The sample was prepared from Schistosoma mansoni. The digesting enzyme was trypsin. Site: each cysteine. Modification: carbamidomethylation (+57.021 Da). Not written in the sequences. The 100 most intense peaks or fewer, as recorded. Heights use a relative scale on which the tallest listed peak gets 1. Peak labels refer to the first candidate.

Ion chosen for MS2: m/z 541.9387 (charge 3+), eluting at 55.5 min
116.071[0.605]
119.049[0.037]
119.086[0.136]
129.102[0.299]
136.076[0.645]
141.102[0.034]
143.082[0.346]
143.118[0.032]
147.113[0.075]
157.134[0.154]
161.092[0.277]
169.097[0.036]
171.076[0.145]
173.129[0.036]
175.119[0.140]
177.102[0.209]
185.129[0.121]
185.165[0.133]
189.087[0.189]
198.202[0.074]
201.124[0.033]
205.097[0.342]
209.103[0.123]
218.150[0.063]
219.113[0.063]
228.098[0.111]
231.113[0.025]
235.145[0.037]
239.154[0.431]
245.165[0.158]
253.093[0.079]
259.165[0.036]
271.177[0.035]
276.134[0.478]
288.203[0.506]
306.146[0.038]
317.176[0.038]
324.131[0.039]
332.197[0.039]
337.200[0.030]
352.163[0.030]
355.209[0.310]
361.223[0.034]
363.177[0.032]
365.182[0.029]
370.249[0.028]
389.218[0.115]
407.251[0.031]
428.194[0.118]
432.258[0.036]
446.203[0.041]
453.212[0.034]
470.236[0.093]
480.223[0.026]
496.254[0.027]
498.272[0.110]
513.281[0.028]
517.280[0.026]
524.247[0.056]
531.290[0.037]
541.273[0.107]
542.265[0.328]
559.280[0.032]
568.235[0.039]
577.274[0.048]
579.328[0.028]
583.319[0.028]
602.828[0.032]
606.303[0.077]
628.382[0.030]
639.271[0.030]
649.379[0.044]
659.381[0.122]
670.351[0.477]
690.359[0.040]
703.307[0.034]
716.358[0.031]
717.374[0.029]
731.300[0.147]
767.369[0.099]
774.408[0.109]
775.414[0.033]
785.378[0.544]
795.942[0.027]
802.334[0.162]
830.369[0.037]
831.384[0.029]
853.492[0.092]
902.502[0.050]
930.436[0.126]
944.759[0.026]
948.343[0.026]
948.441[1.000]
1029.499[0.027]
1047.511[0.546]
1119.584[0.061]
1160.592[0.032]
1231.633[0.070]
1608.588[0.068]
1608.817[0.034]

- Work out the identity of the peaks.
  129.102 [y1-H2O+], 136.076 [Imm-Y], 147.113 [y1+], 157.134 [internal-AL-CO], 161.092 [a2+], 171.076 [b2-H2O+], 177.102 [internal-GF-CO], 185.129 [internal-AL], 189.087 [b2+], 201.124 [y2-NH3+], 205.097 [internal-GF], 209.103 [internal-HA], 218.150 [y2+], 219.113 [internal-FA], 228.098 [b3-H2O+], 253.093 [internal-DH], 276.134 [internal-GFA], 306.146 [internal-TGF], 324.131 [internal-DHA], 332.197 [internal-FAL], 337.200 [y3-H2O+], 355.209 [y3+], 389.218 [internal-GFAL], 446.203 [b5-H2O+], 453.212 [y4-NH3+], 470.236 [y4+], 583.319 [y5+], 670.351 [y6+], 767.369 [y7-H2O+], 785.378 [y7+], 930.436 [y8-H2O+], 948.441 [y8+], 1029.499 [y9-H2O+], 1047.511 [y9+], 1160.592 [y10+], 1231.633 [y11+]

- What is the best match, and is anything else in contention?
  #1 STGFALVYDSLDHAK: high